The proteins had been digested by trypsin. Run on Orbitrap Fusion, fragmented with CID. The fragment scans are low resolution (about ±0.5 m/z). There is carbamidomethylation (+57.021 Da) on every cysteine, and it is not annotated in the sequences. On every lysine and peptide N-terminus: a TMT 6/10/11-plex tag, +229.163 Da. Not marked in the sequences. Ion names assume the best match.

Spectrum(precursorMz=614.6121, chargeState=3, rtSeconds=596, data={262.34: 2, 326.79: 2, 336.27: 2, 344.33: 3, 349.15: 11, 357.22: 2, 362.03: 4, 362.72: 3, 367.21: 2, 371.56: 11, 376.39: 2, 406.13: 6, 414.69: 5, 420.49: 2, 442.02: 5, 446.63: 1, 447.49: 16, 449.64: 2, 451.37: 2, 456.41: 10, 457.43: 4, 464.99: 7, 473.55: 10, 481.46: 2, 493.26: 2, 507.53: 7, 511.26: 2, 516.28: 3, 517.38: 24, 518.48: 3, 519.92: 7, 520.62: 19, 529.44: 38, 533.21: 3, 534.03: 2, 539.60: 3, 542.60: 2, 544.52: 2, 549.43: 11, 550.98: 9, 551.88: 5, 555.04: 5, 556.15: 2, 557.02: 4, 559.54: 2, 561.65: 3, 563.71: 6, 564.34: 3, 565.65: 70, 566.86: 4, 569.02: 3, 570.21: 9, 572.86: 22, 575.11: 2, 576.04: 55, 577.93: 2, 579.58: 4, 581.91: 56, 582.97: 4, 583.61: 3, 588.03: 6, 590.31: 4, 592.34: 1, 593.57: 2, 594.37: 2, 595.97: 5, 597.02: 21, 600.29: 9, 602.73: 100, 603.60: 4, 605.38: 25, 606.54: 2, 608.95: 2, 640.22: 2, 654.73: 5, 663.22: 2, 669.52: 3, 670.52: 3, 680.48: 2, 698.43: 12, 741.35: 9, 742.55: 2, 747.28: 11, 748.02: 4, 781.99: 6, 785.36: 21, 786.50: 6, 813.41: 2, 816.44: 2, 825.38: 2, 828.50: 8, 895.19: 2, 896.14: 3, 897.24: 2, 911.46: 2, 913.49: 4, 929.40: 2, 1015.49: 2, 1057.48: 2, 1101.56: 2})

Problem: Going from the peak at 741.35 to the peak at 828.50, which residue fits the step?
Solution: That is a gap of 87.15, so it matches serine (S) (residue mass 87.03).

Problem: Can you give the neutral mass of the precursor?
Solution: 1840.814 Da, where the mass equals 3 times (m/z − 1.00728).

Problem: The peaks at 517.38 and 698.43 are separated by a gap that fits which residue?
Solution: Gap 181.05: threonine (T) with phosphorylation, residue mass 181.01.

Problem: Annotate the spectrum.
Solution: 581.91 [precursor-H3PO4^3], 529.44 [b8^2], 517.38 [y5], 572.86 [b9^2], 785.36 [y7], 698.43 [y6], 371.56 [b5^2], 747.28 [b12^2], 349.15 [y3], 456.41 [b7-H2O^2], 600.29 [y6-H3PO4], 741.35 [b5], 828.50 [b6], 786.50 [y7 iso1], 913.49 [y8], 344.33 [y7-H3PO4^2], 518.48 [y5 iso1]

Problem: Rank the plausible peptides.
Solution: HDTSASTQST(ph)PASSR
Confidence: 0.90
Other candidates: HDTSASTQS(ph)TPASSR (prob. 0.05)